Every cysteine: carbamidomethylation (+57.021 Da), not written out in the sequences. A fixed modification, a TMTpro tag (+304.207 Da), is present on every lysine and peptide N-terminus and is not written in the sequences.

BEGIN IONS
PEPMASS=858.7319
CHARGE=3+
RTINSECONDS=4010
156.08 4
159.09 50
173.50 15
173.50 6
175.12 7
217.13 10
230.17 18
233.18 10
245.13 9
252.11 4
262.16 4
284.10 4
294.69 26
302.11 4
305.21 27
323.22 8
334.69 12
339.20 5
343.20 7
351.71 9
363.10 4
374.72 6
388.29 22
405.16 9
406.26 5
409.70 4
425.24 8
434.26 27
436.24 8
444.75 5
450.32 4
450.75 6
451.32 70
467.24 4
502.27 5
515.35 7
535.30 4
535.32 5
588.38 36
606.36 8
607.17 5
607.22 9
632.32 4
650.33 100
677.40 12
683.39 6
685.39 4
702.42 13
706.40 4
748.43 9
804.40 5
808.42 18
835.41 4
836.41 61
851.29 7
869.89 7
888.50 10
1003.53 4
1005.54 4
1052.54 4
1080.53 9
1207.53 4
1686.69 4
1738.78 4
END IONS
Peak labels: y(1) (451.32) | y(2) (588.38) | y(2)++ (294.69) | y(3) (702.42) | y(3)++ (351.71) | y(4) (888.50) | y(4)++ (444.75) | y(5) (1003.53) | y(5)++ (502.27) | y(11) (1738.78) | y(11)++ (869.89) | b(1) (434.26) | b(2) (535.30) | b(3) (650.33) | b(4) (836.41) | b(6) (1080.53) | b(11) (1686.69) | y(3)-NH3 (685.39) | y(3)-NH3++ (343.20) | y(4)-NH3++ (436.24) | b(3)-H2O (632.32) | a(1) (406.26) | a(4) (808.42) | a(6) (1052.54) | internal-PF-CO (217.13) | internal-PF (245.13) | internal-NH (252.11) | internal-DW (302.11) | internal-CSD (363.10) | internal-PFC (405.16) | internal-PFCSD (607.22) | immonium W (159.09) | cleaved tag (305.21)
Rank 1: ETDWPFCSDEDWNHK
Confidence: very strong
Precursor mass error: -1.5 ppm; Matched intensity: 71%; Residues the ladder does not order: P5-F6, C7-E10

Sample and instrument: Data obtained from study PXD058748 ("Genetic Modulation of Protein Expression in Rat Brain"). The sample is from Rattus norvegicus. The sample: material: whole brain. Peptides were produced with trypsin as the protease. Tandem mass spectra were obtained on Orbitrap Fusion by means of HCD fragmentation.